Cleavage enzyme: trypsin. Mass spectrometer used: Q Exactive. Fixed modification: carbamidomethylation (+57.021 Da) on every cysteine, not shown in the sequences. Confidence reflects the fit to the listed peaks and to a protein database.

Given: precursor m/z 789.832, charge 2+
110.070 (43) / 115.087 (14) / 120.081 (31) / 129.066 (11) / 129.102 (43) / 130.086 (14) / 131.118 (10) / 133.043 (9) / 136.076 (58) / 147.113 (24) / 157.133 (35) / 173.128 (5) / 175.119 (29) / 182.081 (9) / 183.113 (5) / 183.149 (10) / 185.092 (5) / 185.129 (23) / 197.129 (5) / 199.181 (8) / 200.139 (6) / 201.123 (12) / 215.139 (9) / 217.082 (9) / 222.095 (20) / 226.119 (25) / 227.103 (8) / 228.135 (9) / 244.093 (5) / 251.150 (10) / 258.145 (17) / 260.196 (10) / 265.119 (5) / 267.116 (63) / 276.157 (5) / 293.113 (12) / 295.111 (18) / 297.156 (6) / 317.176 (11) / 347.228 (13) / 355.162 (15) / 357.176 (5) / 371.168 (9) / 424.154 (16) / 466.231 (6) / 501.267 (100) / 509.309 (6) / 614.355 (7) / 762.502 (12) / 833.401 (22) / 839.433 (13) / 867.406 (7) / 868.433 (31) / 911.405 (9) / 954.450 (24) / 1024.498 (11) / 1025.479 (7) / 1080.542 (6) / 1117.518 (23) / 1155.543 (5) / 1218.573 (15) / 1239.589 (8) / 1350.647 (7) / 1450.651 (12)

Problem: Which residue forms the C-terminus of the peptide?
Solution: Lysine, K.

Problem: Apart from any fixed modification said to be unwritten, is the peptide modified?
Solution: Modifications to report: none.

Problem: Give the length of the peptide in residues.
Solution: Number of residues: 12.

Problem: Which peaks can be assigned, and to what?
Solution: y1-H2O (129.102), y1-NH3 (130.086), immonium C(cam) (133.043), immonium Y (136.076), y1 (147.113), y2-H2O (258.145), a2 (267.116), y2 (276.157), b2 (295.111), int(PQE) (355.162), b3 (424.154), y4 (501.267), y5 (614.355)

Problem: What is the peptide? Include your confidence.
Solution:
#1 MYEMSCYLPQEK (secure)

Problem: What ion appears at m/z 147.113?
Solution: m/z 147.113 represents y1, namely the last residue (K), charge 1+.